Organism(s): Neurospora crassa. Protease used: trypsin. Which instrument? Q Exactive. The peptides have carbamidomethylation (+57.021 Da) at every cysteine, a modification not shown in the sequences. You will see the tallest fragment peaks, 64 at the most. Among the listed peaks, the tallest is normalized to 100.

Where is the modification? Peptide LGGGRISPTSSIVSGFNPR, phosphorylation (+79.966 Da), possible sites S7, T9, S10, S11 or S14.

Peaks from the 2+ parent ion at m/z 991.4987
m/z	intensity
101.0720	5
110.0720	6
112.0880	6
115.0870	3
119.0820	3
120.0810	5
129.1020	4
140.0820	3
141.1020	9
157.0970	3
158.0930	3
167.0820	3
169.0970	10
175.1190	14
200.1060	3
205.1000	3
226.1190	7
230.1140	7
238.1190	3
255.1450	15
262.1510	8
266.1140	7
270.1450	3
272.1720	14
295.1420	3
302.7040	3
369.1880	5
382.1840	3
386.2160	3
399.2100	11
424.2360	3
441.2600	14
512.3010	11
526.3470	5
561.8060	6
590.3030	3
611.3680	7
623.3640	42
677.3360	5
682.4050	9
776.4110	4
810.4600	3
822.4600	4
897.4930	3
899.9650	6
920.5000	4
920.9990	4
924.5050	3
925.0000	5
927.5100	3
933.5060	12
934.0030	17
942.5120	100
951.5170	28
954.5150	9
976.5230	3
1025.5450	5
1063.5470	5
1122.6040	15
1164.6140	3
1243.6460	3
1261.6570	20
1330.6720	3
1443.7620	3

The modification is placed on S7, which gives LGGGRIS(+79.97)PTSSIVSGFNPR. The signal assigned to y11 at 1164.6140 and y12 at 1261.6570 is compatible with S7 and not with T9. S7 accounts for y10 at 1063.5470, y11 at 1164.6140 and y12 at 1261.6570, which S10 cannot do. ion(s): y9 at 976.5230, y10 at 1063.5470 and y12 at 1261.6570 | fits: S7 | does not fit: S11.

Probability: 99%
Fragment assignments: 942.5120 [precursor-H3PO4++], 623.3640 [b7-H3PO4], 1261.6570 [y12], 255.1450 [y2-NH3], 175.1190 [y1], 272.1720 [y2], 441.2600 [b5], 112.0880 [imm(R-NH3)], 369.1880 [y3-NH3], 120.0810 [imm(F)], 677.3360 [y6], 1063.5470 [y10], 776.4110 [y7], 590.3030 [y5], 976.5230 [y9], 1330.6720 [y13-H3PO4], 158.0930 [y1-NH3], 386.2160 [y3], 1443.7620 [y14-H3PO4], 424.2360 [b5-NH3], 1164.6140 [y11], 1243.6460 [y12-H2O]